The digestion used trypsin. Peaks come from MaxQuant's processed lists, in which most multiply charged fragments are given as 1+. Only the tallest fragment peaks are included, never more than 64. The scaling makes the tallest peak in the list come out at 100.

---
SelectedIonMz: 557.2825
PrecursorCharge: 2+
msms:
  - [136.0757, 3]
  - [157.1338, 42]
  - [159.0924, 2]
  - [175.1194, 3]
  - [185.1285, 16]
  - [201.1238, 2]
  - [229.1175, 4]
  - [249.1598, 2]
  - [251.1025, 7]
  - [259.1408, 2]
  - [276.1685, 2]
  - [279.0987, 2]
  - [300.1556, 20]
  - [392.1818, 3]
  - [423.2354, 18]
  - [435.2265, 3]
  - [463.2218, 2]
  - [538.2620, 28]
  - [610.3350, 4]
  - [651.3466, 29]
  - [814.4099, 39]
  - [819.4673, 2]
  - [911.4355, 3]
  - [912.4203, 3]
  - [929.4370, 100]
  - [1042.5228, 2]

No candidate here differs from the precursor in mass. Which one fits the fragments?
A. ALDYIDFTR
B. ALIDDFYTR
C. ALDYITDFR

A, i.e. ALDYIDFTR. Totals of matched b and y ions: 11 for A, 5 for B and 9 for C.

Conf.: high
Fragment matches: 175.1194 [y1], 276.1685 [y2], 423.2354 [y3], 538.2620 [y4], 651.3466 [y5], 814.4099 [y6], 929.4370 [y7], 1042.5228 [y8], 185.1285 [b2], 300.1556 [b3], 463.2218 [b4], 259.1408 [y2-NH3], 157.1338 [a2], 435.2265 [a4], 201.1238 [int LD-CO], 229.1175 [int LD], 251.1025 [int DY-CO], 279.0987 [int DY], 392.1818 [int LDY], 136.0757 [Imm-Y]